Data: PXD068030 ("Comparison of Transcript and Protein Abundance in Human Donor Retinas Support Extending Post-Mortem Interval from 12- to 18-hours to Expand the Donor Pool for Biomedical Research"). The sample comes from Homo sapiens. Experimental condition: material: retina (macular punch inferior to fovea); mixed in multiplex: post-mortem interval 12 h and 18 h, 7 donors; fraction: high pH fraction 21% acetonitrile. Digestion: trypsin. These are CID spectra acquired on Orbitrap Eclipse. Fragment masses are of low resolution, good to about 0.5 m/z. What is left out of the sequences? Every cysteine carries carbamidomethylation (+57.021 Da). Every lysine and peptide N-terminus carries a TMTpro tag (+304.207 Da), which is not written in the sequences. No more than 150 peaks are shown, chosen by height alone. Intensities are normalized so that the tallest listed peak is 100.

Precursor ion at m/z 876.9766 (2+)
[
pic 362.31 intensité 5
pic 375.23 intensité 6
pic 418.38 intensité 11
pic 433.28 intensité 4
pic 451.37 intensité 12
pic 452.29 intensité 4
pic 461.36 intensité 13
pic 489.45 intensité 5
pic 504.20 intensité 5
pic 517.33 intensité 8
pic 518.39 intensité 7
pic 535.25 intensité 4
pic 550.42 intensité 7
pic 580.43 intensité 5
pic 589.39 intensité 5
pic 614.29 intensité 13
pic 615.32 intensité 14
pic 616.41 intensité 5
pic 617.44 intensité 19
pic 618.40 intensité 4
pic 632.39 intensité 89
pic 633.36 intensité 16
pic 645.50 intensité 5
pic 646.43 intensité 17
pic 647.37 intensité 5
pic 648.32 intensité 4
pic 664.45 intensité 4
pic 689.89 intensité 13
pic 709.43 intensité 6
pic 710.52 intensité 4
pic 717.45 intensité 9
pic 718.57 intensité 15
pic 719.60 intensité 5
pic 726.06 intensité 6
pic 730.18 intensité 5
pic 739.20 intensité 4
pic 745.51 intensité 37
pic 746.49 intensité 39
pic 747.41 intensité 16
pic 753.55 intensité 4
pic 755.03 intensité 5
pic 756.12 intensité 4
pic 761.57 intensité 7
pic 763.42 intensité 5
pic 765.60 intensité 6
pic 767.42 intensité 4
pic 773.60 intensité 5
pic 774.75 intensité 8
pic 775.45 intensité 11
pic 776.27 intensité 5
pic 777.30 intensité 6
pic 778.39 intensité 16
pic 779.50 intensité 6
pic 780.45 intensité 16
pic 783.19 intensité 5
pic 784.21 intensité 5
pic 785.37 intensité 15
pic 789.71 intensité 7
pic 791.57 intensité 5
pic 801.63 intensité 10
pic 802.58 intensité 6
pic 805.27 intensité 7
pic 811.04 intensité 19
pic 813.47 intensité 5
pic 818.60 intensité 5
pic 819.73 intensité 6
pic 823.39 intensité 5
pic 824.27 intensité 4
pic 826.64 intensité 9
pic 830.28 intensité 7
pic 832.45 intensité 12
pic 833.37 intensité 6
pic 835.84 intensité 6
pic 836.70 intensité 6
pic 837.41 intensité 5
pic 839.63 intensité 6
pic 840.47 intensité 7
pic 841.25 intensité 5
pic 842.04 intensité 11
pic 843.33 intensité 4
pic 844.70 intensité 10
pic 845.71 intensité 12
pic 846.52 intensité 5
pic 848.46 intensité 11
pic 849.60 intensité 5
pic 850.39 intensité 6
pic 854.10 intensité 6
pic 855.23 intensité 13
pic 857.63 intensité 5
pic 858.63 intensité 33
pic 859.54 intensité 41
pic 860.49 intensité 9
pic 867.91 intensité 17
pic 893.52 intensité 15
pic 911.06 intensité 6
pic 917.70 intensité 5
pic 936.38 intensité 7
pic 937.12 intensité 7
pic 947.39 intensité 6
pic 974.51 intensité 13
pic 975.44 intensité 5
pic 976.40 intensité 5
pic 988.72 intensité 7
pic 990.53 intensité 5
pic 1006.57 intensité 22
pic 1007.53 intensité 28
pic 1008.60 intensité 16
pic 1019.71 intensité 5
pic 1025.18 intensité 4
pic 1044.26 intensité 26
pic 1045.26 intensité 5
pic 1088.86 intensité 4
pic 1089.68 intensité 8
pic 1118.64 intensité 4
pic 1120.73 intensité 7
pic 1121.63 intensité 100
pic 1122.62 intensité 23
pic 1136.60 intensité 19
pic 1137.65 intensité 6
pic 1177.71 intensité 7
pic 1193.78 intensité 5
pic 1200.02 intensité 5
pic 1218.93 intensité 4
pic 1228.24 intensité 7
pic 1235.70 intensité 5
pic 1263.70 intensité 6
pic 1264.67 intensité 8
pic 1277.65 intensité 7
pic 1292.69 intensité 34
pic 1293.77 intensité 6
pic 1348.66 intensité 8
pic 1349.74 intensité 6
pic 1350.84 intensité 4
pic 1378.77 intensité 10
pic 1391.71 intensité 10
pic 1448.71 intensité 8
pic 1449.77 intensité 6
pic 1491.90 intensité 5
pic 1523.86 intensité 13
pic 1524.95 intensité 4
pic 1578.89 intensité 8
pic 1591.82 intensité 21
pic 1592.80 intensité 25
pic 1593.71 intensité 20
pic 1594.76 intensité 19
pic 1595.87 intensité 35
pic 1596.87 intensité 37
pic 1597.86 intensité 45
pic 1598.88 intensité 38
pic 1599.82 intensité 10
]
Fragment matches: 362.31: b1 | 375.23: y3 | 433.28: a2 | 461.36: b2 | 518.39: b3 | 589.39: a4 | 614.29: y5-H2O | 615.32: y5-NH3 | 616.41: y5-NH3 13C | 617.44: b4 | 632.39: y5 | 633.36: y5 13C | 718.57: a5 | 746.49: b5 | 747.41: y6 | 860.49: y7 | 867.91: p-H2O++ | 893.52: b6 | 990.53: y8-NH3 | 1006.57: b7 | 1007.53: y8 | 1008.60: y8 13C | 1118.64: y9-H2O | 1121.63: b8 | 1122.62: b8 13C | 1136.60: y9 | 1137.65: y9 13C | 1235.70: y10 | 1292.69: y11 | 1293.77: y11 13C | 1378.77: b10 | 1391.71: y12 | 1491.90: b11 | 1578.89: b12
Putative IDs:
* GVGVEFIDQELSR (confidence 99%)
Mods: only the fixed ones
Molecular formula: C71[13C]7H126N18[15N]2O25
Theoretical neutral mass: 1751.9379 Da
Mass error: +0.5 ppm
Bond coverage: 11 of 12
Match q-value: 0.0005
Taxon: Homo sapiens
Residues whose order the peaks leave open: Q9-E10